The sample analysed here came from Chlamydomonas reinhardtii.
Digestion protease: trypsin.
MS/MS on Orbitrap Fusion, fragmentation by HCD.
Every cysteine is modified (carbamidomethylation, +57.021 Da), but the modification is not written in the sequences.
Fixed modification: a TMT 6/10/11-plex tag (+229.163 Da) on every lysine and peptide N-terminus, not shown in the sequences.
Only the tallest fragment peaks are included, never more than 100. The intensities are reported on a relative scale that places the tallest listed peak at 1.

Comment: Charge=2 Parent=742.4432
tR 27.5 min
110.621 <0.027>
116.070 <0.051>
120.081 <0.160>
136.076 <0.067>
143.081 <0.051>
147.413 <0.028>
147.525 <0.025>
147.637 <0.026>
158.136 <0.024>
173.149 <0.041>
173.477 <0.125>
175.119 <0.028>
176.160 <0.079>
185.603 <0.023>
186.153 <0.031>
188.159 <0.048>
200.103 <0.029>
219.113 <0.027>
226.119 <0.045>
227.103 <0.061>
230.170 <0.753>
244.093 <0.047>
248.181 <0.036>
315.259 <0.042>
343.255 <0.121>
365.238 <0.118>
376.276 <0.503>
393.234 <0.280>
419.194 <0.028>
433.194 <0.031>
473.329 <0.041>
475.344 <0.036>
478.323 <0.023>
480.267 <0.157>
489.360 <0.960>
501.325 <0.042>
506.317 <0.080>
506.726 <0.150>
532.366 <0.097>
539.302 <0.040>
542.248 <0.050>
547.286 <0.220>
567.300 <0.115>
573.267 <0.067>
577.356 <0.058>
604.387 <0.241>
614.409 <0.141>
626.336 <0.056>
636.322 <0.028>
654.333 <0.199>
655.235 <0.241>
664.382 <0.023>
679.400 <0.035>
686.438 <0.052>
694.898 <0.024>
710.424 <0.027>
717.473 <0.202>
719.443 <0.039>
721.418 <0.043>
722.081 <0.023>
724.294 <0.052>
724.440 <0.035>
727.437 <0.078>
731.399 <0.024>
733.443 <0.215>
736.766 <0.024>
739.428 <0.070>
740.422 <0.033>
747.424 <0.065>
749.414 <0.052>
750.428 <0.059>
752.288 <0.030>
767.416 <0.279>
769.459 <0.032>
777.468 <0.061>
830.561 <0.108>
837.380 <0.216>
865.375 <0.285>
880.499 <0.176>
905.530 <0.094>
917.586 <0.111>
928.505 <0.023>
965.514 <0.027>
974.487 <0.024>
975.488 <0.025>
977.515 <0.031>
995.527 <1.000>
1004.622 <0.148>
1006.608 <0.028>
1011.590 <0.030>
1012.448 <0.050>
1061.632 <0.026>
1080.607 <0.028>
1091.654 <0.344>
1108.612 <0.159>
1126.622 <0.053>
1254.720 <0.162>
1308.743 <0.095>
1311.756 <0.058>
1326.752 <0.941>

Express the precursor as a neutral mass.
1482.872 Da; that is (m/z − 1.00728) times 2.

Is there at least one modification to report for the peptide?
No, none.

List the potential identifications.
YSSSLLDLK (0.99)

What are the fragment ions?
{"y1": 376.28, "y2": 489.36, "y3": 604.39, "y4": 717.47, "y5": 830.56, "y6": 917.59, "y7": 1004.62, "y8": 1091.65, "b1": 393.23, "b2": 480.27, "b3": 567.30, "b4": 654.33, "b5": 767.42, "b6": 880.50, "b7": 995.53, "b8": 1108.61, "b4-H2O": 636.32, "b7-H2O": 977.52, "a1": 365.24, "a3": 539.30, "a4": 626.34, "precursor-H2O(2+)": 733.44, "Y immonium": 136.08, "cleaved tag": 230.17}

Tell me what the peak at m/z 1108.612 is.
The m/z 1108.612 peak is b8, meaning the first 8 residues (YSSSLLDL), charge 1+.

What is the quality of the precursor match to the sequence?
Taking 742.4422 as the calculated m/z, the error equals +1.3 ppm.

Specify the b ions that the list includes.
b1, b2, b3, b4, b5, b6, b7 and b8.

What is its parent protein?
Uncharacterized protein (CHLRE_12g520300v5, A0A2K3D413), residues 103 to 111.